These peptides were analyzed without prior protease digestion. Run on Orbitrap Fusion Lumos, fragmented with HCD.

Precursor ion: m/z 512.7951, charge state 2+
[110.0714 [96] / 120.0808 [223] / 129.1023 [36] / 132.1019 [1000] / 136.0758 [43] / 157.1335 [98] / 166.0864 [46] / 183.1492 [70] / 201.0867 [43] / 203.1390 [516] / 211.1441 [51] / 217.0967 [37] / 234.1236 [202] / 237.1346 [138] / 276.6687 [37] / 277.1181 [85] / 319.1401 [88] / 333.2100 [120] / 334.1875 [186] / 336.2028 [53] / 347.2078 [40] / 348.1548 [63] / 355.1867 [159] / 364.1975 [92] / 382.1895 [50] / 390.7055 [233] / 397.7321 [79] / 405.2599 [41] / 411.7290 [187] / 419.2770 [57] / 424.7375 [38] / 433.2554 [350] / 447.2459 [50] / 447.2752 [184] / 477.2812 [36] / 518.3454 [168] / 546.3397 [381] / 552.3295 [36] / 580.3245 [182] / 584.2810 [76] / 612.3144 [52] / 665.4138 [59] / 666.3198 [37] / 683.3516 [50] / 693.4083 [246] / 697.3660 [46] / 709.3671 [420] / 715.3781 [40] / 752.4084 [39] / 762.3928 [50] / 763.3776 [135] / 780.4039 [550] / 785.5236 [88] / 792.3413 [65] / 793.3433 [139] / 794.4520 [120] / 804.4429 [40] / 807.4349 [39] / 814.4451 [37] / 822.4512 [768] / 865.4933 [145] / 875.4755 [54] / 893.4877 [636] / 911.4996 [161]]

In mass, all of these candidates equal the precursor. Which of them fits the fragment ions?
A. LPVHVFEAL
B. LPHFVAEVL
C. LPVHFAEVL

LPVHVFEAL, labeled A. For the b and y ions, the match counts are 14 for A, 6 for B and 8 for C.

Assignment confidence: confident
Explained peaks:
132.1019 y1
822.4512 b7
893.4877 b8
203.1390 y2
709.3671 internal PVHVFE
546.3397 b5
433.2554 internal PVHV
693.4083 b6
120.0808 F immonium
411.7290 b7²⁺
334.1875 internal PVH
447.2752 b4
580.3245 internal PVHVF
518.3454 a5
911.4996 y8
865.4933 a8
237.1346 internal VH
794.4520 a7
110.0714 H immonium
277.1181 internal FE
183.1492 a2
348.1548 internal FEA
665.4138 a6
419.2770 a4
875.4755 b8-H2O
336.2028 internal VHV
211.1441 b2
447.2459 b8²⁺
697.3660 y6-H2O
201.0867 internal EA
347.2078 b6²⁺
715.3781 y6
804.4429 b7-H2O
814.4451 y7